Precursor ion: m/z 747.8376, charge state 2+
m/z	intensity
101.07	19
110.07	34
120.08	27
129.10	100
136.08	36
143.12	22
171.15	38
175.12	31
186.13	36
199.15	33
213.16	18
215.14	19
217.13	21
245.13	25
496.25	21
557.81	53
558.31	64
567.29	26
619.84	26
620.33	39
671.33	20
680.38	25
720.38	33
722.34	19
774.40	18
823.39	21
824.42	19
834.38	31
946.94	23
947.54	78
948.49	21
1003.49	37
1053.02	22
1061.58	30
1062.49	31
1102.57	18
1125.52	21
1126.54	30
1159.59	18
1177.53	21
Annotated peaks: [(175.12, "y1"), (671.33, "y5"), (834.38, "y6"), (1062.49, "y8"), (1177.53, "y9"), (143.12, "a2"), (120.08, "imm. F"), (136.08, "imm. Y")]
Peptide candidates:
- AVM(+15.99)DDLYEYFGR, very likely, 90%
Chemical formula: C67H95N15O22S | Monoisotopic mass: 1493.6497 Da | Mass error: +7.3 ppm | Bonds covered: 5 of 11 | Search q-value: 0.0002 | Protein match: Sulfite reductase (NADPH) (DEACI_0669, A0A8S0X3E4) | Species: Acididesulfobacillus acetoxydans | Measured neutral mass: 1493.661 Da

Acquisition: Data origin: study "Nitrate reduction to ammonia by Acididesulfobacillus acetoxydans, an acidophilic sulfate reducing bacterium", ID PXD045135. Species sampled: Acididesulfobacillus acetoxydans. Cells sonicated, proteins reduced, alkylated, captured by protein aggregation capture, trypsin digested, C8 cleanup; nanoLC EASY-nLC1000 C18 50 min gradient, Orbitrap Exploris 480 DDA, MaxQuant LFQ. Conditions of this sample: strain: DSM 29876; material: cells; medium: anoxic basal medium with glycerol and yeast extract; time: mid-exponential phase; treatment: nitrate as electron acceptor (20 mM nitrate). The enzyme used for digestion was trypsin. These are HCD spectra acquired on Orbitrap Exploris 480.